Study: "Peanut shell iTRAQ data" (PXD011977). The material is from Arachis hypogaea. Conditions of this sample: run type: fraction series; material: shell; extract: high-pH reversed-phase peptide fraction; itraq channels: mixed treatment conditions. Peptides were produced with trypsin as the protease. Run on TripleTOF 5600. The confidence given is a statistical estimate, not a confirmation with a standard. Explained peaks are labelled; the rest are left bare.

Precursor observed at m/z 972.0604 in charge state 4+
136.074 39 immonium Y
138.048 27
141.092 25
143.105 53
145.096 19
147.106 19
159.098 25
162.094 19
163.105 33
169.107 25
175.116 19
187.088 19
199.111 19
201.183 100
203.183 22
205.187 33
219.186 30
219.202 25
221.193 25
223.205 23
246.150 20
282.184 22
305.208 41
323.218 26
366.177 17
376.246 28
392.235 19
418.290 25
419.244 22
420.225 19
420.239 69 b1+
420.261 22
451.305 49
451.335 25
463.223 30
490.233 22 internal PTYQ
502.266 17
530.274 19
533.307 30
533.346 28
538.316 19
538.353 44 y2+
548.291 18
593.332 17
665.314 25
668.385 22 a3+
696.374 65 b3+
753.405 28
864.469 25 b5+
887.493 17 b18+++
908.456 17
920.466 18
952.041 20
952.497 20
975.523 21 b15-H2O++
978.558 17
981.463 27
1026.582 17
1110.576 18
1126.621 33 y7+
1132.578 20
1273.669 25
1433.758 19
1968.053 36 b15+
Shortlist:
  [+304.2054]-DLYPALPLPERPADDK[+304.2054]PYVPTYQVSK[+304.2054] (0.90)
Modifications: an iTRAQ 8-plex tag on the N-terminus, an iTRAQ 8-plex tag on K16 and an iTRAQ 8-plex tag on K26
Molecular formula: C159[13C]21H282N41[15N]3O50
Error: +16.3 ppm
Bonds covered: 7 of 25
Observed mass: 3884.212 Da
Residues whose order the peaks leave open: L2-Y3, P4-A5, L6-D15, K16-Y18, P20-V24, S25-K26